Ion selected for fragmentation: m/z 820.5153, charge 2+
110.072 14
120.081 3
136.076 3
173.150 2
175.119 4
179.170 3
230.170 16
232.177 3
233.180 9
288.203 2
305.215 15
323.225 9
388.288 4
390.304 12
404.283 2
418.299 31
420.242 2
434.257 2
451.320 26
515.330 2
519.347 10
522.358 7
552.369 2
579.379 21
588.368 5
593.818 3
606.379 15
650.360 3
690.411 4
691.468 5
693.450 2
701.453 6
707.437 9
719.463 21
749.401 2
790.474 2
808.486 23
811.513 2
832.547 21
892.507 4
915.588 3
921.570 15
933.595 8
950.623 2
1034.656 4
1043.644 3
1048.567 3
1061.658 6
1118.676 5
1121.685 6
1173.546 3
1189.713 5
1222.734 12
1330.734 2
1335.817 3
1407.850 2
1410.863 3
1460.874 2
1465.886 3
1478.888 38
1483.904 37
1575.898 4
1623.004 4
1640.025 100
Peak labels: 305.215 = intact tag | 390.304 = a1 | 418.299 = b1 | 451.320 = y1 | 519.347 = b2 | 522.358 = y2 | 579.379 = y3 | 588.368 = b3-H2O | 606.379 = b3 | 690.411 = y4-NH3 | 691.468 = a4 | 701.453 = b4-H2O | 707.437 = y4 | 719.463 = b4 | 790.474 = y5-H2O | 808.486 = y5 | 811.513 = precursor-H2O++ | 832.547 = b5 | 915.588 = b6-H2O | 921.570 = y6 | 933.595 = b6 | 1034.656 = y7 | 1043.644 = b7-H2O | 1061.658 = b7 | 1118.676 = b8 | 1121.685 = y8 | 1189.713 = b9 | 1222.734 = y9 | 1640.025 = precursor
Proposed peptides:
* [TMTpro]-ITSIITQGAK[TMTpro] | near certain, 99%
Modified residues: a TMTpro tag on the N-terminus and a TMTpro tag on K10
Formula: C61[13C]14H132N14[15N]4O21
Precursor error: -0.3 ppm
Explained intensity: 67%
Bonds covered: 9 of 9
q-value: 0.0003
Organism: Python bivittatus
Neutral mass: 1639.016 Da
Stretches of unproven order: none

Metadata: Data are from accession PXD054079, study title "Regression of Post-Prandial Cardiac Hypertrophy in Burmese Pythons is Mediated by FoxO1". The sample material stems from Python bivittatus. Conditions of this sample: material: heart ventricle tissue; mixed: pooled feeding timepoints (TMT multiplex). Digestion was done with trypsin. Data were collected on Q Exactive HF-X. The software merged each recognised isotope cluster into one peak at charge 1.